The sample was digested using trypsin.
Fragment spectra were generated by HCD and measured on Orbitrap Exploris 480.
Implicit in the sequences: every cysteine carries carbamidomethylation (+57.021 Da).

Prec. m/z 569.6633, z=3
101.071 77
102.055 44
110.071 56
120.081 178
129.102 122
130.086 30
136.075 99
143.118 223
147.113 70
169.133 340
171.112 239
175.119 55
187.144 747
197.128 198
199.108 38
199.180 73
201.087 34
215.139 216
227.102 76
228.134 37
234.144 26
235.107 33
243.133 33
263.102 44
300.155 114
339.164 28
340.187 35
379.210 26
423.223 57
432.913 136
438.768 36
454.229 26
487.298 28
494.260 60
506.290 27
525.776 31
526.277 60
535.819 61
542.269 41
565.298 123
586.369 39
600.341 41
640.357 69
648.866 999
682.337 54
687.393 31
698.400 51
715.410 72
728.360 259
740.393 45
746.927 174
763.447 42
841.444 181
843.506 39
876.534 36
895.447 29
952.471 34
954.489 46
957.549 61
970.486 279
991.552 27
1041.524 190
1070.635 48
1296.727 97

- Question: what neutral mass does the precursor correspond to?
  Neutral mass: 1705.968 Da; formula: (m/z − 1.00728) × 3.

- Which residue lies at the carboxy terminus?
  It is arginine (R).

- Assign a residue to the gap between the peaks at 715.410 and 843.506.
  Peak-to-peak difference 128.096; matches lysine (K), residue mass 128.095.

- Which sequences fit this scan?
  TLPVPELNKEVQAIR
How sure: 99%

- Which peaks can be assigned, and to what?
  101.071  imm Q
102.055  imm E
175.119  y1
187.144  a2
197.128  b2-H2O
199.108  PE-CO internal
215.139  b2
227.102  PE internal
228.134  LN internal
243.133  EL internal
340.187  PEL internal
423.223  PVPE internal
454.229  PELN internal
487.298  y4
535.819  y9++
586.369  y5
600.341  y10++
640.357  y11-NH3++
648.866  y11++
698.400  y12++
715.410  y6
746.927  y13++
843.506  y7
957.549  y8
1070.635  y9
1296.727  y11

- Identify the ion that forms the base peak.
  The peak at m/z 648.866 is assigned to y11++, which represents the last 11 residues (PELNKEVQAIR), charge 2+.

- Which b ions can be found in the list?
  b2.